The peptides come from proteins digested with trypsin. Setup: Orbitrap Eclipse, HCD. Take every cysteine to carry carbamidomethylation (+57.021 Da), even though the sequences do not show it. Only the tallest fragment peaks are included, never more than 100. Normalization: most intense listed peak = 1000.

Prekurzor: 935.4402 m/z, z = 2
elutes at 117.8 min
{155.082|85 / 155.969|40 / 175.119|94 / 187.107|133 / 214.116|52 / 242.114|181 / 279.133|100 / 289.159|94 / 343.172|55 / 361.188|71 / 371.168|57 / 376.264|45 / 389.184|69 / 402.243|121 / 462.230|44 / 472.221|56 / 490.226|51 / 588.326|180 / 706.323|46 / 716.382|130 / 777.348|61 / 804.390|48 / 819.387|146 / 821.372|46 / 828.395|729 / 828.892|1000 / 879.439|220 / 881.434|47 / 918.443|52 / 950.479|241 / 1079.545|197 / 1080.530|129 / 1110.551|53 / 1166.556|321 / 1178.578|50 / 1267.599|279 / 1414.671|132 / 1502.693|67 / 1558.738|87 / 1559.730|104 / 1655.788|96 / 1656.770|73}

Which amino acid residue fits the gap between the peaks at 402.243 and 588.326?
Delta = 186.083; match: tryptophan (W) (residue mass 186.079).

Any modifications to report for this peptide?
No.

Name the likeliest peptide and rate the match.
{"DVPGSFTSEAYQWLNR": "99%"}

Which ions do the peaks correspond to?
- y14++ isotope, 828.892
- y14++, 828.395
- y9, 1166.556
- y10, 1267.599
- y7, 950.479
- y6, 879.439
- y8, 1079.545
- int PGS, 242.114
- y4, 588.326
- y14-H2O++, 819.387
- a2, 187.107
- y11, 1414.671
- y5, 716.382
- y3, 402.243
- y13 isotope, 1559.730
- y14, 1655.788
- y1, 175.119
- y2, 289.159
- y13, 1558.738
- int PG, 155.082
- int PGSF, 389.184
- int PGSFT, 490.226

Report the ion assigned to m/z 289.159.
m/z 289.159 is labelled y2, which refers to the last 2 residues (NR), charge 1+.

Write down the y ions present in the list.
y1, y2, y3, y4, y5, y6, y7, y8, y9, y10, y11, y13 and y14.

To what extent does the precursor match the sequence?
Theoretical m/z = 935.4419, thus error = -1.9 ppm.

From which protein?
WD repeat-containing protein 75 (H671_2g7111, A0A061ID83), residues 643 to 658; it is shared, with other genes numbering 2.